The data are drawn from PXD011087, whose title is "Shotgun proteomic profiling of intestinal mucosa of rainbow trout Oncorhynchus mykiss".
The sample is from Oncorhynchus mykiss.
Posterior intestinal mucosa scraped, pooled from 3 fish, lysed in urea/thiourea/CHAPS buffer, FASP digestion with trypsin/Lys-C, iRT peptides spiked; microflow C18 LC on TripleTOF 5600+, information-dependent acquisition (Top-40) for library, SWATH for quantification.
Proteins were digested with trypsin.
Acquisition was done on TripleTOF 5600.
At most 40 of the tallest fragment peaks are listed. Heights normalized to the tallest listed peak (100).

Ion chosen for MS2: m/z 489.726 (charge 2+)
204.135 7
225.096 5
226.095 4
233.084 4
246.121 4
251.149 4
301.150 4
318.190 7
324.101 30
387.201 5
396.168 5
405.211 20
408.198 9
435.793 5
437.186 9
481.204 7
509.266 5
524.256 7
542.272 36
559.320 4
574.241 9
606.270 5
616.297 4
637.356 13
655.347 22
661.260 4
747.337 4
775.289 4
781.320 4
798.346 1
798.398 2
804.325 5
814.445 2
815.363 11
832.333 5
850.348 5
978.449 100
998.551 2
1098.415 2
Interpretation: YC(cam)IHSNGK (99%)
Modified residues: carbamidomethylation on C2
Chemical formula: C41H63N13O13S
Explained intensity: 72%
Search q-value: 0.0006
Fragment matches: 204.14 is y2 | 251.15 is int. IH | 301.15 is y3-NH3 | 324.10 is b2 | 387.20 is y4-H2O | 405.21 is y4 | 408.20 is y7++ | 437.19 is b3 | 481.20 is parent-NH3++ | 524.26 is y5-H2O | 542.27 is y5 | 574.24 is b4 | 655.35 is y6 | 798.35 is y7-NH3 | 832.33 is b7 | 978.45 is parent